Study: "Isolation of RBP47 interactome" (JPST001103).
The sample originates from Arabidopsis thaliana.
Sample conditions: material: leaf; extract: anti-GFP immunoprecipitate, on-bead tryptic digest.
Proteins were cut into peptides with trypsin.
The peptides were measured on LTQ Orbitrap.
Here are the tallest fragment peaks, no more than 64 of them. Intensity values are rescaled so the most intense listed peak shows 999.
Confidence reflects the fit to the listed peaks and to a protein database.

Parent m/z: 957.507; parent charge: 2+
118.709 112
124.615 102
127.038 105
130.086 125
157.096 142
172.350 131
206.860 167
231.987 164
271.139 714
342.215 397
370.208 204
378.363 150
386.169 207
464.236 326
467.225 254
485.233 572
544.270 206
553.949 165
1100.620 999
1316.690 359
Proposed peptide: VGNVDISEPILEAISTEK [very likely]
PTMs: none
Share of listed intensity explained: 73%
Bond coverage: 7 of 17
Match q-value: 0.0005
Order not fixed by the main ion series: V1-G2, S7-E8, P9-I14, S15-K18
Identified fragments: {"y1-NH3": 130.086, "b2": 157.096, "b3": 271.139, "a4": 342.215, "b4": 370.208, "y4": 464.236, "b5-H2O": 467.225, "b5": 485.233, "y10": 1100.620, "y12": 1316.690}